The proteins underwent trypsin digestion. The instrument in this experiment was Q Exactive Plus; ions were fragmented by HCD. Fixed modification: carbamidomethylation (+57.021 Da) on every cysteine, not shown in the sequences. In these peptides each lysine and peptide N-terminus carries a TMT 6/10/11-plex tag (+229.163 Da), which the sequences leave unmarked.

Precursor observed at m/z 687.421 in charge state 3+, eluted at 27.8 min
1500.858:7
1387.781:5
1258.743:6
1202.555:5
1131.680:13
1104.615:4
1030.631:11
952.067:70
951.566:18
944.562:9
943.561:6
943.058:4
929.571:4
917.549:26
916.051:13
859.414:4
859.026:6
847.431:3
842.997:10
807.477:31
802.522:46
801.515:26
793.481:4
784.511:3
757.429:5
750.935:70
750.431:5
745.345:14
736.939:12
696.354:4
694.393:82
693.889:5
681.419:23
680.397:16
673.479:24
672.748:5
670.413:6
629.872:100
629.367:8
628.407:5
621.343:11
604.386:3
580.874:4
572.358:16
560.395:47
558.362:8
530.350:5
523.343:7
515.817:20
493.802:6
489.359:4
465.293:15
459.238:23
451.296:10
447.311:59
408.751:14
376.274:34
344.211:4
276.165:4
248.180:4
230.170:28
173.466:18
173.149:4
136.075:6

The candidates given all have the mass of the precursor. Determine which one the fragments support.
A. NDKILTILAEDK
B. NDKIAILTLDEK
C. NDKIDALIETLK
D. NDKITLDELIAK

D (NDKITLDELIAK). Compare the matched b and y ions: 12 for A, 10 for B, 11 for C and 25 for D.

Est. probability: 99%
Assignments:
- 230.17: cleaved tag
- 344.21: b1
- 376.27: y1
- 408.75: b3 2+
- 447.31: y2
- 459.24: b2
- 465.29: b4 2+
- 515.82: b5 2+
- 560.40: y3
- 572.36: b6 2+
- 629.87: b7 2+
- 673.48: y4
- 681.42: parent-H2O 3+
- 694.39: b8 2+
- 750.94: b9 2+
- 784.51: y5-H2O
- 801.52: y10 2+
- 802.52: y5
- 807.48: b10 2+
- 843.00: b11 2+
- 859.03: y11 2+
- 917.55: y6
- 929.57: b4
- 1030.63: b5
- 1131.68: y8
- 1258.74: b7
- 1387.78: b8
- 1500.86: b9